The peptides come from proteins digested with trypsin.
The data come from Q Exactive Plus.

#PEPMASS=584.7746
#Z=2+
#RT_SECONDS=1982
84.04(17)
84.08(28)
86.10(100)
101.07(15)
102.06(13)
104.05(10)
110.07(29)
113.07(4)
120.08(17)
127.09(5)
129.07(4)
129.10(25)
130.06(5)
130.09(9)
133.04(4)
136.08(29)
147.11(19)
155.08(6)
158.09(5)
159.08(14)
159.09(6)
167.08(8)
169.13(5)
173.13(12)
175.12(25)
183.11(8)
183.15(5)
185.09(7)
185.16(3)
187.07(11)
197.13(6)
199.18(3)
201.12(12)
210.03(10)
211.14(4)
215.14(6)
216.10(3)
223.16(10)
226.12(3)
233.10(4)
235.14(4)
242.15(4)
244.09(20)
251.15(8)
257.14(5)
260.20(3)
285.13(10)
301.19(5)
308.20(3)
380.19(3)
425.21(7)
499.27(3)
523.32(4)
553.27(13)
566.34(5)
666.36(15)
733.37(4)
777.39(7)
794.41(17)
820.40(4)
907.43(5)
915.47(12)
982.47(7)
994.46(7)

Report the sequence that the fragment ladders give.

The neutral mass is 1167.535 Da for the 2+ precursor at m/z 584.7746.

For the y series, read from the C-terminus and start from water plus a proton (19.018):
y1 175.12: +156.10 = R
y3 425.21: +250.09 = tentatively S + Y, order unknown
y4 553.27: +128.06 = Q
y5 666.36: +113.09 = L/I
y6 794.41: +128.05 = Q
y8 982.47: +188.06 = tentatively G + M, or S + T, order unknown
From the final y ion to the whole peptide (MH+): 186.07 = tentatively W, or A + D, or E + G, order unknown

From a start of one proton (1.007), the b ions read from the N-terminal end:
b(n) 187.07: +186.06 = tentatively W, or A + D, or E + G, order unknown
b(n) 244.09: +57.02 = G

From b 244.09, y 794.41 and the neutral mass: 131.05 = M

Result: [186.06 Da]GMQLQ[250.09 Da]R, incomplete where a mass is shown. Read L as L or I.

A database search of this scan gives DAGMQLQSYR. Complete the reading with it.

Gap 186.06 -> DA (186.064)
Gap 250.09 -> SY (250.095)
Whole peptide: calculated 1167.534 Da, measured 1167.535.

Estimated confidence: high, 99%
Fragment matches: 84.04 = imm. Q-NH3 | 86.10 = imm. L/I | 101.07 = imm. Q | 104.05 = imm. M | 129.07 = AG internal | 136.08 = imm. Y | 158.09 = y1-NH3+ | 159.08 = a2+ | 175.12 = y1+ | 187.07 = b2+ | 216.10 = a3+ | 242.15 = QL internal | 244.09 = b3+ | 425.21 = y3+ | 553.27 = y4+ | 666.36 = y5+ | 777.39 = y6-NH3+ | 794.41 = y6+ | 982.47 = y8+